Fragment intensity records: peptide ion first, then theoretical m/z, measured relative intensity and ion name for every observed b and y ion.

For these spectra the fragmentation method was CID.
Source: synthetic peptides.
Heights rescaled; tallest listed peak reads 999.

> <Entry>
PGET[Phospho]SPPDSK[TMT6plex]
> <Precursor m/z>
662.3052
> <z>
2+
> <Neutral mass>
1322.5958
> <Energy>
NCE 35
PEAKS
(284.124 m/z, 20) b3
(376.276 m/z, 60) y1
(386.724 m/z, 30) y5++
(463.308 m/z, 100) y2
(465.138 m/z, 30) b4
(520.747 m/z, 10) y7++
(552.170 m/z, 40) b5
(578.335 m/z, 20) y3
(585.268 m/z, 20) y8++
(613.779 m/z, 999) y9++
(675.387 m/z, 20) y4
(772.440 m/z, 230) y5
(859.472 m/z, 60) y6
(861.303 m/z, 70) b8
(1169.529 m/z, 40) y8

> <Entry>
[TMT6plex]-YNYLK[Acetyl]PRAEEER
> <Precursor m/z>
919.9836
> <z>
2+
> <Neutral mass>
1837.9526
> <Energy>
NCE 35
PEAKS
(304.162 m/z, 340) y2
(393.234 m/z, 100) b1
(433.204 m/z, 220) y3
(507.276 m/z, 170) b2
(562.247 m/z, 50) y4
(585.317 m/z, 10) y9++
(603.845 m/z, 60) b7++
(633.284 m/z, 190) y5
(639.364 m/z, 20) b8++
(666.849 m/z, 70) y10++
(670.340 m/z, 260) b3
(703.885 m/z, 190) b9++
(723.870 m/z, 60) y11++
(768.406 m/z, 240) b10++
(783.424 m/z, 360) b4
(789.385 m/z, 50) y6
(832.928 m/z, 769) b11++
(886.438 m/z, 999) y7
(953.529 m/z, 729) b5
(1050.582 m/z, 50) b6
(1056.543 m/z, 70) y8
(1169.627 m/z, 70) y9
(1206.683 m/z, 110) b7
(1277.720 m/z, 50) b8
(1332.691 m/z, 50) y10
(1406.763 m/z, 330) b9
(1446.734 m/z, 40) y11
(1535.806 m/z, 829) b10
(1664.848 m/z, 490) b11

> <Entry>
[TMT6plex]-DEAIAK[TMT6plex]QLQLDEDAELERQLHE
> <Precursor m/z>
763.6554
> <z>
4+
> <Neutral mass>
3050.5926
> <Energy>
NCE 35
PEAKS
(285.119 m/z, 30) y2
(341.685 m/z, 10) y5++
(345.197 m/z, 10) b1
(462.749 m/z, 10) y7++
(474.240 m/z, 20) b2
(527.270 m/z, 10) y8++
(543.832 m/z, 70) b6++
(545.277 m/z, 40) b3
(562.788 m/z, 60) y9++
(607.861 m/z, 50) b7++
(658.361 m/z, 20) b4
(664.403 m/z, 90) b8++
(682.363 m/z, 20) y5
(684.823 m/z, 20) y11++
(728.432 m/z, 140) b9++
(729.398 m/z, 40) b5
(742.337 m/z, 20) y12++
(784.974 m/z, 30) b10++
(798.879 m/z, 10) y13++
(811.406 m/z, 40) y6
(842.488 m/z, 220) b11++
(860.127 m/z, 20) y20+++
(885.473 m/z, 360) b19+++
(903.142 m/z, 20) y21+++
(907.009 m/z, 30) b12++
(923.167 m/z, 999) b20+++
(964.522 m/z, 210) b13++
(968.854 m/z, 50) b21+++
(1000.041 m/z, 30) b14++
(1053.532 m/z, 20) y8
(1064.562 m/z, 80) b15++
(1124.569 m/z, 10) y9
(1185.626 m/z, 30) b17++
(1239.596 m/z, 10) y10

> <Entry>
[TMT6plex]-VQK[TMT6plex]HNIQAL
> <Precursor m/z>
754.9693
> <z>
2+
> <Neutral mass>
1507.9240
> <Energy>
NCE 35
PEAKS
(329.239 m/z, 40) b1
(457.297 m/z, 30) b2
(476.311 m/z, 60) b4++
(533.332 m/z, 270) b5++
(589.874 m/z, 250) b6++
(590.854 m/z, 240) y8++
(653.903 m/z, 999) b7++
(689.422 m/z, 709) b8++
(695.383 m/z, 40) y6
(814.555 m/z, 70) b3
(951.614 m/z, 40) b4
(1052.641 m/z, 30) y7
(1065.657 m/z, 20) b5
(1178.741 m/z, 30) b6
(1180.700 m/z, 60) y8

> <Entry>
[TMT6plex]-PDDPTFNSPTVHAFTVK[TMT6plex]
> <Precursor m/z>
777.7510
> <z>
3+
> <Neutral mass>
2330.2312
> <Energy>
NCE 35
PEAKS
(376.276 m/z, 430) y1
(442.250 m/z, 260) b2
(466.282 m/z, 190) y6++
(475.344 m/z, 250) y2
(515.816 m/z, 40) y7++
(557.277 m/z, 789) b3
(566.340 m/z, 30) y8++
(576.392 m/z, 430) y3
(614.866 m/z, 120) y9++
(654.330 m/z, 40) b4
(658.382 m/z, 100) y10++
(715.404 m/z, 80) y11++
(723.460 m/z, 969) y4
(755.377 m/z, 290) b5
(769.378 m/z, 290) b12++
(788.938 m/z, 50) y12++
(794.497 m/z, 649) y5
(804.896 m/z, 689) b13++
(839.462 m/z, 40) y13++
(878.431 m/z, 400) b14++
(887.988 m/z, 999) y14++
(902.446 m/z, 150) b6
(928.954 m/z, 90) b15++
(931.556 m/z, 470) y6
(945.502 m/z, 250) y15++
(978.489 m/z, 140) b16++
(1003.015 m/z, 20) y16++
(1016.489 m/z, 200) b7
(1030.625 m/z, 50) y7
(1103.521 m/z, 290) b8
(1131.672 m/z, 30) y8
(1200.573 m/z, 20) b9
(1228.725 m/z, 90) y9
(1301.621 m/z, 60) b10
(1315.757 m/z, 30) y10
(1400.690 m/z, 290) b11

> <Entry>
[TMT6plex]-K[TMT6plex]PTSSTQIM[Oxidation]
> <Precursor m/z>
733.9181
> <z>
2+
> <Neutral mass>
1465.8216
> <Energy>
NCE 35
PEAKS
(480.300 m/z, 29) b5++
(530.824 m/z, 29) b6++
(587.428 m/z, 200) b1
(595.276 m/z, 685) y5
(651.395 m/z, 999) b8++
(880.408 m/z, 57) y8
(1060.640 m/z, 29) b6
(1188.699 m/z, 57) b7

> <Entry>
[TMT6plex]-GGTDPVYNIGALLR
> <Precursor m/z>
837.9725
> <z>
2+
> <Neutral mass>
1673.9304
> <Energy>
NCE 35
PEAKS
(287.192 m/z, 10) b1
(344.213 m/z, 10) b2
(401.287 m/z, 20) y3
(445.261 m/z, 40) b3
(529.346 m/z, 20) y5
(560.288 m/z, 859) b4
(642.430 m/z, 20) y6
(756.473 m/z, 80) y7
(919.536 m/z, 60) y8
(1033.515 m/z, 40) b8
(1115.657 m/z, 999) y10
(1146.599 m/z, 20) b9
(1203.621 m/z, 10) b10
(1230.684 m/z, 20) y11
(1274.658 m/z, 20) b11
(1331.732 m/z, 10) y12
(1387.742 m/z, 20) b12
(1388.753 m/z, 20) y13
(1500.826 m/z, 30) b13

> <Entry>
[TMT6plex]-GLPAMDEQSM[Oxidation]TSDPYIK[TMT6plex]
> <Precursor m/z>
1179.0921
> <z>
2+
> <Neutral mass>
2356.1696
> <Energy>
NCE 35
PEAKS
(376.276 m/z, 80) y1
(400.276 m/z, 50) b2
(489.360 m/z, 50) y2
(568.366 m/z, 20) b4
(652.423 m/z, 10) y3
(699.406 m/z, 30) b5
(749.476 m/z, 999) y4
(772.379 m/z, 10) y11++
(814.433 m/z, 190) b6
(864.503 m/z, 30) y5
(943.476 m/z, 50) b7
(951.535 m/z, 30) y6
(979.458 m/z, 20) y15++
(1036.000 m/z, 10) y16++
(1052.583 m/z, 30) y7
(1071.534 m/z, 60) b8
(1158.566 m/z, 20) b9
(1286.650 m/z, 20) y9
(1305.602 m/z, 10) b10
(1406.649 m/z, 20) b11
(1414.708 m/z, 10) y10
(1493.681 m/z, 10) b12
(1543.751 m/z, 60) y11
(1608.708 m/z, 430) b13
(1658.778 m/z, 10) y12
(1957.908 m/z, 40) y15
(1981.908 m/z, 40) b16

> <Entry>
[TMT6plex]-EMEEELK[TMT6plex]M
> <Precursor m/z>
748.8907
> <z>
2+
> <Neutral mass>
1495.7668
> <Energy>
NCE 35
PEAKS
(359.213 m/z, 200) b1
(490.253 m/z, 120) b2
(507.316 m/z, 200) y2
(619.296 m/z, 320) b3
(620.400 m/z, 360) y3
(674.365 m/z, 999) b7++
(877.381 m/z, 300) b5
(878.485 m/z, 350) y5
(990.465 m/z, 190) b6
(1007.528 m/z, 190) y6
(1138.569 m/z, 210) y7

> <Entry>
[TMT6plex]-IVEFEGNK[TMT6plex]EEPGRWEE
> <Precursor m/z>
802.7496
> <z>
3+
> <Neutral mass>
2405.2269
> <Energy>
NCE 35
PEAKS
(343.254 m/z, 170) b1
(442.323 m/z, 110) b2
(463.182 m/z, 10) y3
(571.365 m/z, 220) b3
(619.283 m/z, 40) y4
(676.305 m/z, 30) y5
(688.403 m/z, 190) b8++
(694.854 m/z, 120) y9++
(718.434 m/z, 110) b4
(751.875 m/z, 90) y10++
(752.924 m/z, 370) b9++
(773.358 m/z, 809) y6
(780.386 m/z, 529) y11++
(817.445 m/z, 999) b10++
(844.908 m/z, 50) y12++
(847.476 m/z, 290) b5
(865.972 m/z, 40) b11++
(894.483 m/z, 90) b12++
(902.400 m/z, 170) y7
(904.498 m/z, 40) b6
(918.442 m/z, 400) y13++
(972.533 m/z, 30) b13++
(982.963 m/z, 180) y14++
(1018.541 m/z, 60) b7
(1031.443 m/z, 70) y8
(1032.497 m/z, 589) y15++
(1065.573 m/z, 30) b14++
(1375.799 m/z, 10) b8
(1559.765 m/z, 20) y11